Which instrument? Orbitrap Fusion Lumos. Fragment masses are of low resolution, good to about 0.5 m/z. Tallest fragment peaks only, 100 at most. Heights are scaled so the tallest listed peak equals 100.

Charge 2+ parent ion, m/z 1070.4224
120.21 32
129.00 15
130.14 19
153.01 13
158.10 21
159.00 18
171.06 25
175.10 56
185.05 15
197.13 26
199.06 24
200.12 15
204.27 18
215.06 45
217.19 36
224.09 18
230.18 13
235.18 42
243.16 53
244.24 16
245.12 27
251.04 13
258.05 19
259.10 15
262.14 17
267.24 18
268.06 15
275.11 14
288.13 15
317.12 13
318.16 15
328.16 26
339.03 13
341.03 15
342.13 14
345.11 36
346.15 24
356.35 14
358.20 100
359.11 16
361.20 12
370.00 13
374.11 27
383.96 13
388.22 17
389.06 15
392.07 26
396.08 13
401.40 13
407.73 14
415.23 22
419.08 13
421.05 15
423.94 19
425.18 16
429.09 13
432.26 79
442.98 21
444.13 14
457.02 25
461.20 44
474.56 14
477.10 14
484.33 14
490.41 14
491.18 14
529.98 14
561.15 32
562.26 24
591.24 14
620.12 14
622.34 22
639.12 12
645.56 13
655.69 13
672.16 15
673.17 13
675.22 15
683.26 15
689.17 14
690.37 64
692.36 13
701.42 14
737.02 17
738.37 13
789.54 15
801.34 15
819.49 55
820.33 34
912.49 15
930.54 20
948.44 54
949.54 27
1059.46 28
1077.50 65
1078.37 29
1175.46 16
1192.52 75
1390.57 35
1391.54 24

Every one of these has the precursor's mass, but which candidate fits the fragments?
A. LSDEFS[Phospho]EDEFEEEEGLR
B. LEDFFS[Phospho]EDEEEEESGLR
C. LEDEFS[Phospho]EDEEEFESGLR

LEDFFS[Phospho]EDEEEEESGLR (B). The b and y ions that match come to 5 for A, 13 for B and 10 for C.

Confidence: near certain, 99%
What each peak is:
immonium F	120.21
y1-NH3	158.10
y1	175.10
a2	215.06
b2	243.16
y2	288.13
y3	345.11
b3	358.20
b3 isotope	359.11
y4-NH3	415.23
y4	432.26
y5	561.15
y6	690.37
b6-H2O	801.34
y7	819.49
y7 isotope	820.33
y8	948.44
y9-H2O	1059.46
y9	1077.50
y9 isotope	1078.37
y10	1192.52
y12-H3PO4	1390.57
y12-H3PO4 isotope	1391.54